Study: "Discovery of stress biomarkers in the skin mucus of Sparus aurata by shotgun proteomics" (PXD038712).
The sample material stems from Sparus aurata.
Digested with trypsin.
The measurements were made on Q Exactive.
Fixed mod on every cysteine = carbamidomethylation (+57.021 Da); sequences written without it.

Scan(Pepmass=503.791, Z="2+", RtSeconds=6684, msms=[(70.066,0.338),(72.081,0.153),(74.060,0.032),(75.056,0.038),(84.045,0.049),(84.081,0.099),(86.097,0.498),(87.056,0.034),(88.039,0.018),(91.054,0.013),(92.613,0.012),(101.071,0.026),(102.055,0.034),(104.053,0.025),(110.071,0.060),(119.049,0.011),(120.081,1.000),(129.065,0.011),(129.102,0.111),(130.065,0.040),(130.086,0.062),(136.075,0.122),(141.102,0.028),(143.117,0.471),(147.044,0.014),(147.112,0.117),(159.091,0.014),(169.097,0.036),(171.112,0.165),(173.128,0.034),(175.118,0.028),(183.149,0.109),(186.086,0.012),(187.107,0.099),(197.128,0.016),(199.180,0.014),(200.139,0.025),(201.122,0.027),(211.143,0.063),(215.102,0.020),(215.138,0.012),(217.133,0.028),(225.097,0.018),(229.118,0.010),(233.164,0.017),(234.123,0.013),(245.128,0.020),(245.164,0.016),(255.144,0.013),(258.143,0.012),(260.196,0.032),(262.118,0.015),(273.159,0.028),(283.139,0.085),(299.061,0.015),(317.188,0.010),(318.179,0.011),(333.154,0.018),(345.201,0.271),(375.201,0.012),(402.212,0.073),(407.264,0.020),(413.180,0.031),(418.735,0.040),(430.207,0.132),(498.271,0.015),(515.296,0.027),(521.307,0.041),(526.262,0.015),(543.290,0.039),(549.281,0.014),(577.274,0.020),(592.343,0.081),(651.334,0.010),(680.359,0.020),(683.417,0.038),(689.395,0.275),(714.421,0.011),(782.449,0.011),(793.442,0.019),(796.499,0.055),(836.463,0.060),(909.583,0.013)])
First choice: GIFPANFIK
Conf.: 0.99
Theoretical neutral mass: 1005.5648 Da
Fragment annotation: 70.066 is imm. P, 84.081 is imm. K-NH3, 86.097 is imm. L/I, 87.056 is imm. N, 120.081 is imm. F, 129.102 is y_1-H2O, 130.086 is y_1-NH3, 141.102 is internal PA-CO, 143.117 is a_2, 147.112 is y_1, 169.097 is internal PA, 171.112 is b_2, 186.086 is internal AN, 217.133 is internal FP-CO, 234.123 is internal NF-CO, 245.128 is internal FP, 260.196 is y_2, 262.118 is internal NF, 283.139 is internal PAN, 318.179 is b_3, 333.154 is internal ANF, 345.201 is y_6++, 375.201 is internal NFI, 407.264 is y_3, 418.735 is y_7++, 430.207 is internal FPAN, 521.307 is y_4, 543.290 is internal PANFI, 592.343 is y_5, 689.395 is y_6, 836.463 is y_7